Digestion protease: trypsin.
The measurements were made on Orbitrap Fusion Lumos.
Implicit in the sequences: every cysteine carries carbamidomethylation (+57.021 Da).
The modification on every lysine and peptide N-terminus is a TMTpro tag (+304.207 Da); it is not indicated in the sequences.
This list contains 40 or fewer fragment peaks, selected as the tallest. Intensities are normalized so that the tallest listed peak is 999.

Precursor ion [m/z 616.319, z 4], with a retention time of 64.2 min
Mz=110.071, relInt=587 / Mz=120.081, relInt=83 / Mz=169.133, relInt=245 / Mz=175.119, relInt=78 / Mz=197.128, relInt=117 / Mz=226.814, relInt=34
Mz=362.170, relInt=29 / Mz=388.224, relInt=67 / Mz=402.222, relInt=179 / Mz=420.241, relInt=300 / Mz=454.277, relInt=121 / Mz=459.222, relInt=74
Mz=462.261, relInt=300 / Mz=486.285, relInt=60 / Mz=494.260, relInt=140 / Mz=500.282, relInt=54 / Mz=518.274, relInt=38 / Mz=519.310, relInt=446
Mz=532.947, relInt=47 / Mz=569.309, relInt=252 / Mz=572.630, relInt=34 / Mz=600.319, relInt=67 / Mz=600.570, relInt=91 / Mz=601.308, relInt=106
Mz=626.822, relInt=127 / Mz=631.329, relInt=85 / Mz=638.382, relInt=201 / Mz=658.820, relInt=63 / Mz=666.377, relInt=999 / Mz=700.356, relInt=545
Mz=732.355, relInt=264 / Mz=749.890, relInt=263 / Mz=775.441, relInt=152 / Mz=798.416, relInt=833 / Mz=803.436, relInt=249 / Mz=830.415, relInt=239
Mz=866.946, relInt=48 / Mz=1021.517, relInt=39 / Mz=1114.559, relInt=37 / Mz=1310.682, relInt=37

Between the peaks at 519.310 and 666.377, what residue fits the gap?
Measured gap 147.067 versus residue mass 147.068: a match to phenylalanine (F).

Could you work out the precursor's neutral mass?
Neutral mass: 2461.247 Da; formula: (m/z − 1.00728) × 4.

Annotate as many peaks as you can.
H immonium (110.071), F immonium (120.081), int(PV-CO) (169.133), y1 (175.119), int(PV) (197.128), int(VFD) (362.170), b4++ (402.222), b1 (420.241), y4-CH4SO (454.277), int(PVFD) (459.222), y8-CH4SO++ (462.261), y8++ (494.260), b6++ (500.282), y4 (518.274), b2 (519.310), y10-CH4SO++ (569.309), prec-CH4SO++++ (600.319), prec-CH4SO++++ M+1 (600.570), y10++ (601.308), y11-CH4SO++ (626.822), b8++ (631.329), a3 (638.382), y11++ (658.820), b3 (666.377), y12-CH4SO++ (700.356), y12++ (732.355), a4 (775.441), y14-CH4SO++ (798.416), b4 (803.436), y14++ (830.415), b15++ (1021.517)

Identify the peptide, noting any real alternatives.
{"DVFHPVFDVDQQGRPVM[Oxidation]R": "99%"}